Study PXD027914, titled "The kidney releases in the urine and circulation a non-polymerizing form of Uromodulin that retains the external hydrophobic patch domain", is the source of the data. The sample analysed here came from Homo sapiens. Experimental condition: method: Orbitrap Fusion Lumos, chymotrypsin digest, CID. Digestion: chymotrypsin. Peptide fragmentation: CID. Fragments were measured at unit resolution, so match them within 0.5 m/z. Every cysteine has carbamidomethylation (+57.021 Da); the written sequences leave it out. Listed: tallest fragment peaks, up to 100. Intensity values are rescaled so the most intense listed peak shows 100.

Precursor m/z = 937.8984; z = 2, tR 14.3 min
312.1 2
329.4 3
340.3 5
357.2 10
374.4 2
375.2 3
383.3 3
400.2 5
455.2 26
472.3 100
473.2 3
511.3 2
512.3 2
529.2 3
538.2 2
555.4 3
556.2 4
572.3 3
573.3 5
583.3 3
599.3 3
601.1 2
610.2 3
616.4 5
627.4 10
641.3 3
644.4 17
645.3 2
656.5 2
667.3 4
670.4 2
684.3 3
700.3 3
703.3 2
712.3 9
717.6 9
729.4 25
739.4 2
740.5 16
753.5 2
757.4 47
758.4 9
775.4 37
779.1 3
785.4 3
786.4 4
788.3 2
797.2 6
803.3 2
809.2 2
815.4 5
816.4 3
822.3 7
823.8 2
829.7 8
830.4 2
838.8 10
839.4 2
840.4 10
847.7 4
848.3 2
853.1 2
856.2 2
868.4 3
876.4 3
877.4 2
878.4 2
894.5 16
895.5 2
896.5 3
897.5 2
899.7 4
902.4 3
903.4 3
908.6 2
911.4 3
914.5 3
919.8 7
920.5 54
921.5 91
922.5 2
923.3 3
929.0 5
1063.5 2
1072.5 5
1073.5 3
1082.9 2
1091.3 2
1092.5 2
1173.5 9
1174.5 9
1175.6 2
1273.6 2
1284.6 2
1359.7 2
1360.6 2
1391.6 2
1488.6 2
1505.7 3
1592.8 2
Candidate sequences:
- GNSQESVTEQDSKDSTY	confident, 99%
Modified residues: none
Calculated monoisotopic mass: 1873.7814 Da
Matched intensity: 25%
Bond coverage: 7 of 16
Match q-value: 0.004
Cleavage: one end was not made by the enzyme
Peak identities: 472.3 (y8++), 775.4 (a8), 1173.5 (y10), 929.0 (prec-H2O++), 815.4 (y7), 1072.5 (y9), 786.4 (b8-NH3), 1505.7 (b14), 816.4 (y7 M+1), 1073.5 (y9 M+1), 684.3 (b7-H2O), 700.3 (y6), 785.4 (b8-H2O), 914.5 (b9-H2O), 1360.6 (y12 M+1), 1359.7 (y12), 803.3 (b8)